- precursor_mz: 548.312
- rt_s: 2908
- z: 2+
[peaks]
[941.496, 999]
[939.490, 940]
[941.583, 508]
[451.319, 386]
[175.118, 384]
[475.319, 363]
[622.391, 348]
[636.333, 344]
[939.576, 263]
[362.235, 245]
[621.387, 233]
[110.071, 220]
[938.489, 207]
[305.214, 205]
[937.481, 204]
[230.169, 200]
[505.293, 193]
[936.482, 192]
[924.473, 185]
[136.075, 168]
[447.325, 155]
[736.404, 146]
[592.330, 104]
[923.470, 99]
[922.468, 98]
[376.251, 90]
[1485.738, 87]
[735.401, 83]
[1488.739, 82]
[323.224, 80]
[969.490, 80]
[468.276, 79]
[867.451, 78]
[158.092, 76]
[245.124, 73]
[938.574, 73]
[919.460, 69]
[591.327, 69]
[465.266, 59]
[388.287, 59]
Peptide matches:
1. [TMTpro]-AEMVVSR (confidence 0.98)
Mods: a TMTpro tag on the N-terminus
Calculated mass: 1094.6079 Da
Intensity explained: 18%
Bonds covered: 5 of 6
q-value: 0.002
Residues the ladder does not order: V5-S6
Identified fragments: 175.118 = y1, 636.333 = b3, 305.214 = cleaved tag, 505.293 = b2, 376.251 = b1, 735.401 = b4, 158.092 = y1-NH3, 245.124 = y2-NH3, 591.327 = y5

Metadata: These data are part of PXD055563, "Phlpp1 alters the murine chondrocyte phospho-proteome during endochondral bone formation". Derived from Mus musculus. Conditions of this sample: material: chondrocytes; extract: total protein (unenriched); fraction: 11. Protein cleavage by trypsin. Spectrometer: Orbitrap Fusion Lumos.